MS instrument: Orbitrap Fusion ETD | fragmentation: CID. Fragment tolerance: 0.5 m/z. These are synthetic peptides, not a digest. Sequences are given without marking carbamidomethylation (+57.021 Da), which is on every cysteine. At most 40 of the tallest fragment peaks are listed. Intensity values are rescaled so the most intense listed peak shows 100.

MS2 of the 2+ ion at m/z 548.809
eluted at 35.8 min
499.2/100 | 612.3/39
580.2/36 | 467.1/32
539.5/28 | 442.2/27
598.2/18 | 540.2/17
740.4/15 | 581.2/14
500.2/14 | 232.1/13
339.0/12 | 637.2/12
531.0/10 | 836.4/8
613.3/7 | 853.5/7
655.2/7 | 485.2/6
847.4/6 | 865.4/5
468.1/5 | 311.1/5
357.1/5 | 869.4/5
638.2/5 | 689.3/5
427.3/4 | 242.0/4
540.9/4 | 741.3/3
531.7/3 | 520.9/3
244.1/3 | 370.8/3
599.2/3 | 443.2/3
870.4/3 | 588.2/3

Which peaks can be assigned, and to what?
{"232.1": "y2", "442.2": "y4", "499.2": "y5", "612.3": "y6", "740.4": "y7", "370.8": "y7++", "853.5": "y8", "427.3": "y8++", "244.1": "b2", "357.1": "b3", "485.2": "b4", "598.2": "b5", "655.2": "b6", "865.4": "b8", "836.4": "y8-NH3", "339.0": "b3-H2O", "467.1": "b4-H2O", "580.2": "b5-H2O", "637.2": "b6-H2O", "847.4": "b8-H2O", "539.5": "p-H2O++", "443.2": "y4 M+1", "500.2": "y5 M+1", "581.2": "b5-H2O M+1", "599.2": "b5 M+1", "613.3": "y6 M+1", "741.3": "y7 M+1"}

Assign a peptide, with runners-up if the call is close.
- ENLQLGPLGR [0.99]

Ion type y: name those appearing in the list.
y2, y4, y5, y6, y7 and y8.

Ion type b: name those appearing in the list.
b2, b3, b4, b5, b6 and b8.

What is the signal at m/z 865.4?
mz=865.4; ion=b8; description=the first 8 residues (ENLQLGPL), charge 1+